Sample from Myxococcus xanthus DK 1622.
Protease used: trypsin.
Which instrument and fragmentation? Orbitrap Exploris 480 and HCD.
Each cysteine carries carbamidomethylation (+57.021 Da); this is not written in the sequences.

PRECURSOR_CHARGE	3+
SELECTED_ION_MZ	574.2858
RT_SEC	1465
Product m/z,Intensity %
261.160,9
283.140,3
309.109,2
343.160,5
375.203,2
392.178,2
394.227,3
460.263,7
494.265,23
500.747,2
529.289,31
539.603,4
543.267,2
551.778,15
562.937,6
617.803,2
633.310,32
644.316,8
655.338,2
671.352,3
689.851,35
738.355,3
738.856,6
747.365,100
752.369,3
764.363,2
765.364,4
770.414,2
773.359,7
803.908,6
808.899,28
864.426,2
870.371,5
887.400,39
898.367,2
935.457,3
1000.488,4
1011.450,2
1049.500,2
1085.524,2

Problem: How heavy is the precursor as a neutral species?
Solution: 1719.836 Da [(m/z − 1.00728) × 3].

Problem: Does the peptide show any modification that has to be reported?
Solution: No, nothing to report.

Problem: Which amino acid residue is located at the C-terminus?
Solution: That is arginine (R).

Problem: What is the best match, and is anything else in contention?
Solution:
#1 NLDLYDAEVIDRER | 99%

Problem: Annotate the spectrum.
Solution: y3 460.26; y6++ 394.23; y8++ 494.27; y9++ 551.78; y10++ 633.31; y11++ 689.85; y12++ 747.37; y13++ 803.91; b3 343.16; y5-NH3 671.35; y6-NH3 770.41; y9-NH3 1085.52; y9-NH3++ 543.27; y12-H2O++ 738.36; y12-NH3++ 738.86; b13-NH3++ 765.36
Probably mixed in: FLNEDPWAR (2+, m/z 574.28): b2 261.16; b3 375.20; y4 529.29; y5 644.32; y6 773.36; y7 887.40; y8 1000.49